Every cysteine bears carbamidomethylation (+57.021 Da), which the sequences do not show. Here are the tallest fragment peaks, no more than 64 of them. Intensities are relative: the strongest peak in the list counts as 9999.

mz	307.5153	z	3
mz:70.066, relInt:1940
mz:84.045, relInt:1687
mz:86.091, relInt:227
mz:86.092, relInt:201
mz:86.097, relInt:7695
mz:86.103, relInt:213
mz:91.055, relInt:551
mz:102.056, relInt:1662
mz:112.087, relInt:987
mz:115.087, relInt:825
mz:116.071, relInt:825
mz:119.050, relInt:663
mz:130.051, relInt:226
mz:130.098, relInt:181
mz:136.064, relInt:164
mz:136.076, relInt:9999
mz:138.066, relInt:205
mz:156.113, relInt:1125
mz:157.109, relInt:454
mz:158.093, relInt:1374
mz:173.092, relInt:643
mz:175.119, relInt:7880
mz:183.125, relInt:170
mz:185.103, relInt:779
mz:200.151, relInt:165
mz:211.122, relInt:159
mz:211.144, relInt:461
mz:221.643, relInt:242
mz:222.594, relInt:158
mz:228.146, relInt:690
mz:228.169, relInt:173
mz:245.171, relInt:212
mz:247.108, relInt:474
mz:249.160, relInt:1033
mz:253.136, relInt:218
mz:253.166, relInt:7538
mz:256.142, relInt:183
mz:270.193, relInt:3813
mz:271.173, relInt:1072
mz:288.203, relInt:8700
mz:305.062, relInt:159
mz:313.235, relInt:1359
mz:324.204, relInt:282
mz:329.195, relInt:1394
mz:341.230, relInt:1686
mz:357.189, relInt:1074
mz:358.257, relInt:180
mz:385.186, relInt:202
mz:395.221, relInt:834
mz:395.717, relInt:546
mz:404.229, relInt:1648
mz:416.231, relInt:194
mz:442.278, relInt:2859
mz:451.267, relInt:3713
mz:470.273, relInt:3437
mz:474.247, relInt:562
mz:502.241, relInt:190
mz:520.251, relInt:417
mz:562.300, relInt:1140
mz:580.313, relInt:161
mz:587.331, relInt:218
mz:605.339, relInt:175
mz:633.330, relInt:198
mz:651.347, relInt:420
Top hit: LRAEYLR (secure)
Mods: none
Elemental formula: C41H69N13O11
Precursor error: +0.1 ppm
Share of listed intensity explained: 83%
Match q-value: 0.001
Precursor neutral mass: 919.524 Da
Marked peaks: 84.045 (immonium E-H2O), 86.097 (immonium L/I), 102.056 (immonium E), 112.087 (immonium R-NH3), 136.076 (immonium Y), 157.109 (y1-H2O), 158.093 (y1-NH3), 175.119 (y1), 200.151 (RA-CO internal), 228.146 (RA internal), 253.166 (b2-NH3), 270.193 (b2), 271.173 (y2-NH3), 288.203 (y2), 313.235 (a3), 324.204 (b3-NH3), 341.230 (b3), 357.189 (RAE internal), 395.221 (y6-H2O²⁺), 395.717 (y6-NH3²⁺), 404.229 (y6²⁺), 442.278 (a4), 451.267 (y3), 470.273 (b4), 520.251 (RAEY internal), 562.300 (y4-H2O), 580.313 (y4), 605.339 (a5), 633.330 (b5), 651.347 (y5)

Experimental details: Digestion: trypsin. Acquisition: HCD on Q Exactive HF.